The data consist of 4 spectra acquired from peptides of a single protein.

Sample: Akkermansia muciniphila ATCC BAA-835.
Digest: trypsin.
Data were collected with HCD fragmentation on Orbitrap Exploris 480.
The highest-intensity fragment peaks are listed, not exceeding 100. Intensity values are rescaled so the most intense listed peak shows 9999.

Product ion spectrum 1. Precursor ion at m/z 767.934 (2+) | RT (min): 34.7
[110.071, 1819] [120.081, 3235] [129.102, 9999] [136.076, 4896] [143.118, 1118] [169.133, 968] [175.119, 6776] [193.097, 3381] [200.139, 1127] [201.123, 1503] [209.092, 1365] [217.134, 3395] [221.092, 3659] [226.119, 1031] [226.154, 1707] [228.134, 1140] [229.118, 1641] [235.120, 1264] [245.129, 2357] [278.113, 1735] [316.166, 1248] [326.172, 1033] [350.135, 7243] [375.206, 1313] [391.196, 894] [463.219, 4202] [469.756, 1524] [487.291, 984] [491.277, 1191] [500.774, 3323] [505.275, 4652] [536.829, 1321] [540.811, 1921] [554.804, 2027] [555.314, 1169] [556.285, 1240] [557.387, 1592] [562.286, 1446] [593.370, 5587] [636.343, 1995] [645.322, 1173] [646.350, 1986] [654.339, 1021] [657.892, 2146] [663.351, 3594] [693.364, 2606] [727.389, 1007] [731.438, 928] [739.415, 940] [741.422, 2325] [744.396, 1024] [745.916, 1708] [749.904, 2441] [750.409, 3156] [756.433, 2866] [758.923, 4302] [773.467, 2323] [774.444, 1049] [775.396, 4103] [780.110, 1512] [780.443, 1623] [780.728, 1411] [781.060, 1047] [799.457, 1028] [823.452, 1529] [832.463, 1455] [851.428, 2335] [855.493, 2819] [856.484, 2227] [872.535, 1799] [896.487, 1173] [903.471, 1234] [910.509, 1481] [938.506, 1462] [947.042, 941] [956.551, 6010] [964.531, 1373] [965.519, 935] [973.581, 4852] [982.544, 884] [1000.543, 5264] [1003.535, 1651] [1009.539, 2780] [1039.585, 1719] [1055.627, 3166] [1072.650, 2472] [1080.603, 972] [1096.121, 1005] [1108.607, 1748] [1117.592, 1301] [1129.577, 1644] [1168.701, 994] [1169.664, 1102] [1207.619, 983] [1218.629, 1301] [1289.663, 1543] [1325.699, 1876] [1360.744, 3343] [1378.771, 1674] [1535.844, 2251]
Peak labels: 350.135 is b3, 175.119 is y1, 956.551 is y8-NH3, 593.370 is y10++, 136.076 is immonium Y, 973.581 is y8, 758.923 is p-H2O++, 463.219 is b4, 221.092 is b2, 193.097 is a2, 1360.744 is b12, 1055.627 is y9-NH3, 756.433 is y6-NH3, 855.493 is y7-NH3, 1072.650 is y9, 773.467 is y6, 657.892 is y11++, 872.535 is y7, 557.387 is y4, 562.286 is b5, 536.829 is y9++, 645.322 is b6-H2O, 744.396 is b7-H2O, 1168.701 is y10-NH3, 487.291 is y8++, 739.415 is y12++
Rank 1: GYELVTVSELIRR (very strong, 99%)
Likely also present: LGDKRPAAEAVYNLFINATKKPLPVEPKEAVETAR (5+), giving 646.350 is y6, 775.396 is y7, 938.506 is b9, 1000.543 is y9, 1009.539 is b10, 1108.607 is b11, 1129.577 is y10, 1325.699 is y12, 1535.844 is y14

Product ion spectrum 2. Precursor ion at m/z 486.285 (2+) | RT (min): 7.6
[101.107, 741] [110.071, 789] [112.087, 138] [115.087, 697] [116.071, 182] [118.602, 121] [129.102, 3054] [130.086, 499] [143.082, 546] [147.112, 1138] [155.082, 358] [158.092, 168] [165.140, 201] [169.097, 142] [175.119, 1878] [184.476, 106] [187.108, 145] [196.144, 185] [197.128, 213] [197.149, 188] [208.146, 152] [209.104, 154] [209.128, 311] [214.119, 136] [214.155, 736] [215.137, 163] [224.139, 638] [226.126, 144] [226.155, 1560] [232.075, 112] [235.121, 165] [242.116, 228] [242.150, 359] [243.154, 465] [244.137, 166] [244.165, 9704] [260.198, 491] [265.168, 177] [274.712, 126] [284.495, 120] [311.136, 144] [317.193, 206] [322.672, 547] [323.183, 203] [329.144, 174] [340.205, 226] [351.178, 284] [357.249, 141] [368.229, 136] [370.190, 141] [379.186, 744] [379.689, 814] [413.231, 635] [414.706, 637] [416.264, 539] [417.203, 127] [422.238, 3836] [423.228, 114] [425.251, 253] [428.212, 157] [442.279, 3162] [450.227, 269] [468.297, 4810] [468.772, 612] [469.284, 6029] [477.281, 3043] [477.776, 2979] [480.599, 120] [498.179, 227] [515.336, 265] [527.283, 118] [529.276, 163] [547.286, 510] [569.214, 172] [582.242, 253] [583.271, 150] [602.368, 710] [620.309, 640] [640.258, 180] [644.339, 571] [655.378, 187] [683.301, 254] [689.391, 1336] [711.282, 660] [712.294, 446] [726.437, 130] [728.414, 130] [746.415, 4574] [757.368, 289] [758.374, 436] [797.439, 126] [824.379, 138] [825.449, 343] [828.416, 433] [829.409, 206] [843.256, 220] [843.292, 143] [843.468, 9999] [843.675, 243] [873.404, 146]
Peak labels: 843.468 is y9, 746.415 is y8, 422.238 is y9++, 477.281 is p-H2O++, 477.776 is p-NH3++, 175.119 is y1, 226.155 is b2, 689.391 is y7, 101.107 is a1, 602.368 is y6, 413.231 is y9-H2O++, 416.264 is y4, 242.150 is int VAA, 155.082 is int PG, 825.449 is y9-H2O, 209.128 is b2-NH3, 515.336 is y5, 242.116 is int PGS, 317.193 is y3, 655.378 is b7, 265.168 is b3-H2O, 329.144 is int PGSS, 158.092 is y1-NH3, 428.212 is int PGSSV, 208.146 is b2-H2O, 187.108 is int SV, 169.097 is int SV-H2O, 112.087 is immonium R-NH3, 527.283 is int PGSSVV
Rank 1: KPGSSVVAAR (very strong, 99%)
Likely also present: AAAHCQELK (2+), giving 143.082 is b2, 147.112 is y1, 214.119 is b3, 260.198 is y2, 351.178 is b4, 582.242 is b6, 620.309 is y5, 757.368 is y6

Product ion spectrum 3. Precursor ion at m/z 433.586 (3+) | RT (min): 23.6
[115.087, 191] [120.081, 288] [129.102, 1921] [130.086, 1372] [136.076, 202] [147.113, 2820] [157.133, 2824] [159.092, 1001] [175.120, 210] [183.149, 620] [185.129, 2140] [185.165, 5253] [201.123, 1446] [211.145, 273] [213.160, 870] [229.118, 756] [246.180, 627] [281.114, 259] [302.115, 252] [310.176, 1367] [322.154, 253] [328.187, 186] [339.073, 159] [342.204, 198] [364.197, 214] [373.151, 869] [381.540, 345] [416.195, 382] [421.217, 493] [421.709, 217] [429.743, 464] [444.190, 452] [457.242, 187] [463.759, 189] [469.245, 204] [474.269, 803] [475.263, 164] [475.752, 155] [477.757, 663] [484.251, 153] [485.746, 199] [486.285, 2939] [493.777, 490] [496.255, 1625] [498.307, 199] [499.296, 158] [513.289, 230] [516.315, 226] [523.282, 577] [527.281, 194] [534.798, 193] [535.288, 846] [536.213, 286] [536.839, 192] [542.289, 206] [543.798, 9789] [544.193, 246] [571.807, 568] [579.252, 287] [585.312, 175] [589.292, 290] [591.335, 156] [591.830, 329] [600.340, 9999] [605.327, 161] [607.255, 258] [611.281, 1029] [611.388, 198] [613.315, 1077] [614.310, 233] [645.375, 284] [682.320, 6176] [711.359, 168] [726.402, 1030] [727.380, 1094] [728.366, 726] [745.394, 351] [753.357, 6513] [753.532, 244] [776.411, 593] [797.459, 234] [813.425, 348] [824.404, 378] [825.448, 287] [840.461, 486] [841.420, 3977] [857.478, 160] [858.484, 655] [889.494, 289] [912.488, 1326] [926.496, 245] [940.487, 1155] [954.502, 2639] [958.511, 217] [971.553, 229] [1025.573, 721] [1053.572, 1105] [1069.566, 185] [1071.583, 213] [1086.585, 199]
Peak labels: 600.340 is y10++, 543.798 is y9++, 185.165 is a2, 486.285 is y8++, 147.113 is y1, 129.102 is y1-H2O, 201.123 is int LD-CO, 130.086 is y1-NH3, 310.176 is b3-H2O, 1053.572 is b9, 727.380 is y6-H2O, 213.160 is b2, 535.288 is y9-NH3++, 474.269 is y4, 229.118 is int LD, 728.366 is y6-NH3, 1025.573 is a9, 858.484 is y7, 246.180 is y2, 840.461 is y7-H2O, 429.743 is y7++, 745.394 is y6, 591.830 is y10-NH3++, 589.292 is y5, 971.553 is y8, 364.197 is y6-H2O++, 498.307 is int DILR, 1086.585 is y9, 342.204 is int LDI, 527.281 is b9++, 534.798 is y9-H2O++, 457.242 is y4-NH3, 328.187 is b3, 1069.566 is y9-NH3, 591.335 is y10-H2O++
Rank 1: VLDILRDNNVK (very strong, 99%)

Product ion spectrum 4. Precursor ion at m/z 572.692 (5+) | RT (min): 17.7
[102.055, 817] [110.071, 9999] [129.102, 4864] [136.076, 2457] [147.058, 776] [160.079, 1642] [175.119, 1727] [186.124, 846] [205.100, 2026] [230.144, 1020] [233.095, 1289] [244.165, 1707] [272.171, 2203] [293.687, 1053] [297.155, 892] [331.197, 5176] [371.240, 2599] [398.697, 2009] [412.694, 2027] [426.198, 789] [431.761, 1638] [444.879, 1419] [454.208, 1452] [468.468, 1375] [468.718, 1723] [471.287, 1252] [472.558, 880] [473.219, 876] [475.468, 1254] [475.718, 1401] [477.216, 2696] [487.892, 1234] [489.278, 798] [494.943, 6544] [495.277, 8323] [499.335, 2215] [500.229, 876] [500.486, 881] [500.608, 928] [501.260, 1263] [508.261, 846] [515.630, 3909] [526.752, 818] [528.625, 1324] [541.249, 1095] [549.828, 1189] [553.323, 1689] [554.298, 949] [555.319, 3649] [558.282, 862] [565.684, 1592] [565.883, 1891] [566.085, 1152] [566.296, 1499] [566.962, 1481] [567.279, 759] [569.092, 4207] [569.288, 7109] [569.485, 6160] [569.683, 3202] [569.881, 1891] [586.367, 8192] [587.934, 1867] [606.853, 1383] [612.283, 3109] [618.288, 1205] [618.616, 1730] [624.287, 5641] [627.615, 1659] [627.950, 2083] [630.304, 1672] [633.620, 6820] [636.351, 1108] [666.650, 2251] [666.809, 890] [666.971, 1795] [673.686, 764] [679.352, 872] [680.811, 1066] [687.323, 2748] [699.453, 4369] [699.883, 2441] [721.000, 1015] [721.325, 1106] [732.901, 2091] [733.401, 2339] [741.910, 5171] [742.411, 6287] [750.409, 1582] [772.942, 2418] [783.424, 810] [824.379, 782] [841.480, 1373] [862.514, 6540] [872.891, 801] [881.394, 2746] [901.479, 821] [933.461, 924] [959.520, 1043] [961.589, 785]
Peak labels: 110.071 is immonium H, 586.367 is y5, 569.288 is p-NH3^5, 633.620 is b16+++, 862.514 is y7, 569.485 is p-NH3^5 isotope, 699.453 is y6, 569.092 is p-H2O^5, 569.683 is p-NH3^5 2nd isotope, 612.283 is b11++, 687.323 is b6, 881.394 is b15++, 477.216 is b8++, 371.240 is y3, 136.076 is immonium Y, 699.883 is y11++, 666.650 is b17+++, 499.335 is y4, 272.171 is y2, 412.694 is b7++, 569.881 is p-NH3^5 3rd isotope, 587.934 is b15+++, 175.119 is y1, 630.304 is b5, 431.761 is y7++, 750.409 is y12++, 454.208 is b12+++, 606.853 is y10++, 501.260 is b4, 487.892 is b13+++, 549.828 is y9++, 680.811 is b12++, 293.687 is y5++, 721.000 is b18+++, 500.608 is y12+++, 679.352 is y17+++, 186.124 is y3++, 526.752 is b9++, 102.055 is immonium E, 872.891 is b15-NH3++, 961.589 is y8, 824.379 is b7
Rank 1: RMVNEGHEVGNHTWNHVYLSKVPR (very strong, 99%)

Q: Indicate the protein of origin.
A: Polysaccharide deacetylase (Amuc_1500, B2UL49).

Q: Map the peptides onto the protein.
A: VLDILRDNNVK (107-117), RMVNEGHEVGNHTWNHVYLSKVPR (136-159), KPGSSVVAAR (219-228), GYELVTVSELIRR (263-275).

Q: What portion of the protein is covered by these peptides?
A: Sequence coverage: 58/320 residues, 18%.